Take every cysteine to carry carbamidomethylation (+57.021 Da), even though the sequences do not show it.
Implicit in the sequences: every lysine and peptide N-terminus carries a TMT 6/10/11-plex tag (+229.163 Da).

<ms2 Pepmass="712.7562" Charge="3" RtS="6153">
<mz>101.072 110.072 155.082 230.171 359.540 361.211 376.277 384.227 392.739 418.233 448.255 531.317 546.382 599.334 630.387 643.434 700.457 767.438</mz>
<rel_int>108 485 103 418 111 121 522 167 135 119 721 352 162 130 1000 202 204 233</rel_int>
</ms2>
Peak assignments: y(1) at 376.277 | y(3) at 546.382 | y(4) at 643.434 | y(5) at 700.457 | b(1) at 361.211 | b(2) at 418.233 | b(3) at 531.317 | b(4) at 630.387 | b(5) at 767.438 | b(5)++ at 384.227 | b(6)++ at 448.255 | int GP at 155.082 | immonium Q at 101.072 | immonium H at 110.072 | cleaved tag at 230.171
Top hit: MGLVHQLVDTLGPGLK (prob. 0.99)
PTMs: only the fixed ones | Theoretical neutral mass: 2135.2542 Da | Explained intensity: 93% | Backbone bonds with an ion: 10 of 15 | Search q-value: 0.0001 | From protein: Trifunctional enzyme subunit alpha, mitochondrial (hadhab, A3KMH5) | Position in protein: 215-230 | Neutral mass: 2135.247 Da | Stretches of unproven order: L7-L11, G14-L15

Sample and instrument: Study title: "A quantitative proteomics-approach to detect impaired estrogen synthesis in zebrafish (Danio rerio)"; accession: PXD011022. The sample comes from Danio rerio. Recorded for this sample: material: liver; time: 21 days exposure. Proteolytic enzyme: trypsin. Acquisition was done on Q Exactive.